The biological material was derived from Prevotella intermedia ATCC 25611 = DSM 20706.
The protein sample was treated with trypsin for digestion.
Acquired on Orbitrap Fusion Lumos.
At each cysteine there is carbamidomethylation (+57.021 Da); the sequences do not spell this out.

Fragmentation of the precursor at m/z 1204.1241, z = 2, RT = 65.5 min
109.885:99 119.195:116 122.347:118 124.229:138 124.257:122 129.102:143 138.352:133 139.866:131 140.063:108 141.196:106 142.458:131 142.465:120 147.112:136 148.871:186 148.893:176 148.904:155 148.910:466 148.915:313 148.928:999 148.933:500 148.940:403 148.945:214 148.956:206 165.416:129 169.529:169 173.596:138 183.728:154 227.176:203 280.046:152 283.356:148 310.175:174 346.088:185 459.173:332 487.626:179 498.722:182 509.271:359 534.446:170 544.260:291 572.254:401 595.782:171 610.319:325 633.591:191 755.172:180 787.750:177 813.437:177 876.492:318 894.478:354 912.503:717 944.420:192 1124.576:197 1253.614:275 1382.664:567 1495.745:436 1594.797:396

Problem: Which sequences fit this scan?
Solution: LLDDDIKVIEEVMGNITAQYK
Posterior probability: 99%

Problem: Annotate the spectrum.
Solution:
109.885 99 ?
119.195 116 ?
122.347 118 ?
124.229 138 ?
124.257 122 ?
129.102 143 y1-H2O
138.352 133 ?
139.866 131 ?
140.063 108 ?
141.196 106 ?
142.458 131 ?
142.465 120 ?
147.112 136 y1
148.871 186 ?
148.893 176 ?
148.904 155 ?
148.910 466 ?
148.915 313 ?
148.928 999 ?
148.933 500 ?
148.940 403 ?
148.945 214 ?
148.956 206 ?
165.416 129 ?
169.529 169 ?
173.596 138 ?
183.728 154 ?
227.176 203 b2
280.046 152 ?
283.356 148 ?
310.175 174 y2
346.088 185 internal-DDD
459.173 332 internal-LDDD
487.626 179 ?
498.722 182 ?
509.271 359 y4
534.446 170 ?
544.260 291 a5
572.254 401 b5
595.782 171 ?
610.319 325 y5
633.591 191 ?
755.172 180 ?
787.750 177 ?
813.437 177 b7
876.492 318 ?
894.478 354 y8
912.503 717 b8
944.420 192 ?
1124.576 197 y10
1253.614 275 y11
1382.664 567 y12
1495.745 436 y13
1594.797 396 y14

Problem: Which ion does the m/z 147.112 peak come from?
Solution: What appears at m/z 147.112 is y1, namely the last residue (K), charge 1+.

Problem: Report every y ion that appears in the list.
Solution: y1, y2, y4, y5, y8, y10, y11, y12, y13 and y14.